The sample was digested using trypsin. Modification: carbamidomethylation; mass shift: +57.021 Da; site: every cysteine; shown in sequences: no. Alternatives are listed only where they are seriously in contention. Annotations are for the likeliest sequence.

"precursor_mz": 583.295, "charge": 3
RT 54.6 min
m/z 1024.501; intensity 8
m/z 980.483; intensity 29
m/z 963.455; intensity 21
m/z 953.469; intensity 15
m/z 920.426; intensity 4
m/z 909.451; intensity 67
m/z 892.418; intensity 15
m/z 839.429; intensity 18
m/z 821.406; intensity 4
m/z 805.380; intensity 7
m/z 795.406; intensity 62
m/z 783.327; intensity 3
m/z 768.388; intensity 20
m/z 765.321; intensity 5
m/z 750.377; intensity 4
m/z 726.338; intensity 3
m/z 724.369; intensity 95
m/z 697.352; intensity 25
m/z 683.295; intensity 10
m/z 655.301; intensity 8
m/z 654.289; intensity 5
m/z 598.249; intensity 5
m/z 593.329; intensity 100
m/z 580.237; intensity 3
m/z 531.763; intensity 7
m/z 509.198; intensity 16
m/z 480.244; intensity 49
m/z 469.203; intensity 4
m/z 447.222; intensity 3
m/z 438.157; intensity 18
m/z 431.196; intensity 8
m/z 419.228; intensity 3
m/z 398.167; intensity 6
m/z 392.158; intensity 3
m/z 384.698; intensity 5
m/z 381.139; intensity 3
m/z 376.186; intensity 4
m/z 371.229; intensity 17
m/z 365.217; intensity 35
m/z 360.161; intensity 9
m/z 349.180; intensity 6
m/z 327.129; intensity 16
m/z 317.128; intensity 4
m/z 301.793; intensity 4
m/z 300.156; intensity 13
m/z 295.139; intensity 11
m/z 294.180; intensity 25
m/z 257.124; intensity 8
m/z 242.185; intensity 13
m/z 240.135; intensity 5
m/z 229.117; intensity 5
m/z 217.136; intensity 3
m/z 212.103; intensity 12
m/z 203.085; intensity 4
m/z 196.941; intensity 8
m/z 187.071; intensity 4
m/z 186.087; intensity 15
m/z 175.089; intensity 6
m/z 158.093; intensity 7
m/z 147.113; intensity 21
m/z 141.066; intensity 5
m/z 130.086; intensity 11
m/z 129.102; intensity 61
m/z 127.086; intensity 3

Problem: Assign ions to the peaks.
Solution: y1 = 147.11 | y2 = 294.18 | y3 = 365.22 | y4 = 480.24 | y5 = 593.33 | y6 = 724.37 | y7 = 795.41 | y8 = 909.45 | y9 = 980.48 | b2 = 242.19 | b3 = 371.23 | b6 = 697.35 | b6^2 = 349.18 | b7 = 768.39 | b7^2 = 384.70 | b8 = 839.43 | b9 = 953.47 | b10 = 1024.50 | y1-18 = 129.10 | y1-17 = 130.09 | y8-17 = 892.42 | y9-17 = 963.46 | b7-18 = 750.38 | b7-17^2 = 376.19 | internal-AN-28 = 158.09 | internal-AM-28 = 175.09 | internal-AN = 186.09 | internal-DA = 187.07 | internal-AM = 203.09 | internal-PN = 212.10 | internal-LD = 229.12 | internal-AAN = 257.12 | internal-LDA = 300.16 | internal-NAM = 317.13 | internal-PND = 327.13 | internal-MLD = 360.16 | internal-PNDA = 398.17 | internal-AMLD = 431.20 | internal-LDAF = 447.22 | internal-PNDAA = 469.20

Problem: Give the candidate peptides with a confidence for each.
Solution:
1. LKEPNDAANAMLDAFK, probability 99%

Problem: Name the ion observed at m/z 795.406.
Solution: Assignment for m/z 795.406: y7, i.e. the last 7 residues (AMLDAFK), charge 1+.

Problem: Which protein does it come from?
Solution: Vesicular-fusion protein SEC17 (SMACR_02395, A0A8S8ZJ07), residues 71 to 86.

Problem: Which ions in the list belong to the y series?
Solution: y1, y2, y3, y4, y5, y6, y7, y8 and y9.

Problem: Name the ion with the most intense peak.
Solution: m/z 593.329 corresponds to y5, i.e. the last 5 residues (LDAFK), charge 1+.